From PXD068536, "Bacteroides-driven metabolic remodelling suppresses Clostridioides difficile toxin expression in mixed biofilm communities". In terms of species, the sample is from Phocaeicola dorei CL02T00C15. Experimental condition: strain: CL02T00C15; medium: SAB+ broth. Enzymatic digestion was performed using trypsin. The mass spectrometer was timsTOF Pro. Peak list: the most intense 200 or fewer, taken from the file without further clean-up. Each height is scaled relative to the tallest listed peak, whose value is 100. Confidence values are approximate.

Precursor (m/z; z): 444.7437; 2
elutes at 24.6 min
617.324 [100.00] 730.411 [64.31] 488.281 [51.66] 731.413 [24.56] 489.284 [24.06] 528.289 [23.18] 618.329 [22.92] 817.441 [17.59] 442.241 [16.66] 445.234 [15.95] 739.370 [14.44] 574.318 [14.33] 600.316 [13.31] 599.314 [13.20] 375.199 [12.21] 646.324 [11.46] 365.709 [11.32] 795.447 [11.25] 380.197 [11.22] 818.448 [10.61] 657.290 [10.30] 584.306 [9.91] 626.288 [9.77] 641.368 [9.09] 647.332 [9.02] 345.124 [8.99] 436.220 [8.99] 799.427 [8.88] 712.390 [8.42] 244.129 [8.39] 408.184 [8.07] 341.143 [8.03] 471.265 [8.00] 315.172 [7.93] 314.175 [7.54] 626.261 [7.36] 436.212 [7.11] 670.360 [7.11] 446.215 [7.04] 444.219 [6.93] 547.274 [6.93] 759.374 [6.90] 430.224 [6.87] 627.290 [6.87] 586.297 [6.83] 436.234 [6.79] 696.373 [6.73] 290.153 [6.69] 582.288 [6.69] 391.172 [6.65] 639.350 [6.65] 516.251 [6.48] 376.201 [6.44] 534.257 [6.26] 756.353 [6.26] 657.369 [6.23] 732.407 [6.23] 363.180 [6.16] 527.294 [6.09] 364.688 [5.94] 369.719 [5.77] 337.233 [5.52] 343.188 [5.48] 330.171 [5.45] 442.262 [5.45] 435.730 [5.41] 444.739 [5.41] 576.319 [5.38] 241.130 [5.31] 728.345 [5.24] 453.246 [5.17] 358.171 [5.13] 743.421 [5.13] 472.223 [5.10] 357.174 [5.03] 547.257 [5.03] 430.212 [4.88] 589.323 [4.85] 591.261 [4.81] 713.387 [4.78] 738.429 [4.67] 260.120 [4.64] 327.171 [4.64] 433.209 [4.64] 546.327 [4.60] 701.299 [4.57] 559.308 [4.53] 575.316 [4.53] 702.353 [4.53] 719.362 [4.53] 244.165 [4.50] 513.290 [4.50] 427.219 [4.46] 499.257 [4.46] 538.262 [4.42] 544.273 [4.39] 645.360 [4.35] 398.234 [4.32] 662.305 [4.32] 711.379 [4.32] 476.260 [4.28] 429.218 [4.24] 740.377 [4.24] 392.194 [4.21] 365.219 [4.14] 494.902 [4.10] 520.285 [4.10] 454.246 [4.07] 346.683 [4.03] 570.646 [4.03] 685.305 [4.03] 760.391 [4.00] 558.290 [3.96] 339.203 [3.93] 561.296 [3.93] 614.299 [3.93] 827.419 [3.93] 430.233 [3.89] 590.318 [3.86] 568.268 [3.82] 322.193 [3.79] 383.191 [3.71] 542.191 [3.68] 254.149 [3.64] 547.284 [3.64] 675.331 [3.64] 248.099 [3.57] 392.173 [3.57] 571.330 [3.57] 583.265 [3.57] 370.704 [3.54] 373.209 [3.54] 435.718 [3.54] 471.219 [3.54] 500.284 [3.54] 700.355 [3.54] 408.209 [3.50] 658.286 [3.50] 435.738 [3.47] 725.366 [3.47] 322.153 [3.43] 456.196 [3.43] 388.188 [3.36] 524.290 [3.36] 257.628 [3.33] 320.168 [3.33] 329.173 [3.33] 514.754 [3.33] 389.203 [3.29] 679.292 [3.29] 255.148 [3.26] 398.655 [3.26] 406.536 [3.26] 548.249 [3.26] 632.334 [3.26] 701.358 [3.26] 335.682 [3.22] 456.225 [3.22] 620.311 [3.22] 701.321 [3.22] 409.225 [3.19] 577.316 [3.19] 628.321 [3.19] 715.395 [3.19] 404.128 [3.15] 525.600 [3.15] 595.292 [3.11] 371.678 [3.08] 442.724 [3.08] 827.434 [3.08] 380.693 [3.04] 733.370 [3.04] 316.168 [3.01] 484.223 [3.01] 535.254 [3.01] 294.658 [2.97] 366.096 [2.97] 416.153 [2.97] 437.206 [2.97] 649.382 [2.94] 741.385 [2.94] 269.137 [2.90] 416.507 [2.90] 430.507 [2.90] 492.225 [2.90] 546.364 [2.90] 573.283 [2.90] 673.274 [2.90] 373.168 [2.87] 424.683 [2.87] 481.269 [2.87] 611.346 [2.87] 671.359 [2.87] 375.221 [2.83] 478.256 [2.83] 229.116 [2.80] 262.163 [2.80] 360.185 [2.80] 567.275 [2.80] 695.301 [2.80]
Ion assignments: y5 617.324, y6 730.411, y4 488.281, y6 13C 731.413, y4 13C 489.284, y5 13C 618.329, y7 817.441, y5-H2O 599.314, y3 375.199, y6++ 365.709, y7 13C 818.448, y7-H2O 799.427, y2-NH3 244.129, parent-NH3++ 436.234, y3 13C 376.201, y3-NH3 358.171, int. ELN 357.174, a3 244.165, b4-H2O 383.191, b3-H2O 254.149, int. ELNN 471.219, parent-H2O++ 435.738, y7++ 409.225
Top hit: ASLELNNK [near certain, 98%]
PTMs: none | Elemental formula: C37H65N11O14 | Matched intensity: 32% | Neutral mass: 887.473 Da